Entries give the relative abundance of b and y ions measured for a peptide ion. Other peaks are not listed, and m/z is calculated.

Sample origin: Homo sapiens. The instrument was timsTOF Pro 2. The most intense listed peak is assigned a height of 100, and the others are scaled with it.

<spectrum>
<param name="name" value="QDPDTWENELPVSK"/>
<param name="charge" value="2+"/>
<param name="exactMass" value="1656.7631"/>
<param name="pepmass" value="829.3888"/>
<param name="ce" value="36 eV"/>
<mz_array>244.093 430.266 456.173 543.350 557.220 672.393 743.299 786.436 872.342 915.478 1101.557 1115.428 1202.605 1228.512 1414.685</mz_array>
<intensity_array>68 94 65 93 67 68 49 90 100 79 46 18 64 28 43</intensity_array>
<ann>"b2+" "y4+" "b4+" "y5+" "b5+" "y6+" "b6+" "y7+" "b7+" "y8+" "y9+" "b9+" "y10+" "b10+" "y12+"</ann>
</spectrum>

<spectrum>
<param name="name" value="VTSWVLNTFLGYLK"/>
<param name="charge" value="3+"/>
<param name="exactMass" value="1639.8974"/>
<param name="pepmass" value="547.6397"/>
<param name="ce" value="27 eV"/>
<mz_array>423.260 474.235 480.282 573.303 593.366 677.382 686.387 740.434 800.430 841.482 901.478 955.525 1068.609</mz_array>
<intensity_array>86 53 79 53 100 57 56 81 55 88 58 42 44</intensity_array>
<ann>"y3+" "b4+" "y4+" "b5+" "y5+" "y11++" "b6+" "y6+" "b7+" "y7+" "b8+" "y8+" "y9+"</ann>
</spectrum>

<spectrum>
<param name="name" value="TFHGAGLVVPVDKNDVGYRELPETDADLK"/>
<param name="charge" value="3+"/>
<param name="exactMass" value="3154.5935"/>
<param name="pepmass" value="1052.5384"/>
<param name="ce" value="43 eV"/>
<mz_array>260.197 446.261 514.241 684.346 775.902 803.410 882.483 888.431 981.992 1293.177</mz_array>
<intensity_array>50 100 85 17 9 88 89 62 90 39</intensity_array>
<ann>"y2+" "y4+" "b5+" "b7+" "b15++" "y14++" "b9+" "y8+" "y17++" "y23++"</ann>
</spectrum>

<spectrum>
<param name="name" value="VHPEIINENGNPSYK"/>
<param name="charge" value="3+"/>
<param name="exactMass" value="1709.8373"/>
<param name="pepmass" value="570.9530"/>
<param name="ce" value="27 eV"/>
<mz_array>237.135 247.634 304.656 310.176 345.203 390.188 397.208 402.224 463.230 466.745 494.261 511.731 568.273 576.314 608.304 609.299 665.325 689.398 737.862 779.368 803.441 908.411 932.484 1022.454 1135.538 1248.622</mz_array>
<intensity_array>25 36 42 45 31 47 42 39 21 34 85 41 57 100 28 22 99 61 32 35 38 43 29 43 24 17</intensity_array>
<ann>"b2+" "y4++" "y5++" "y2+" "b6++" "y7++" "y3+" "b7++" "b4+" "b8++" "y4+" "y9++" "y10++" "b5+" "y5+" "b11++" "y6+" "b6+" "y13++" "y7+" "b7+" "y8+" "b8+" "y9+" "y10+" "y11+"</ann>
</spectrum>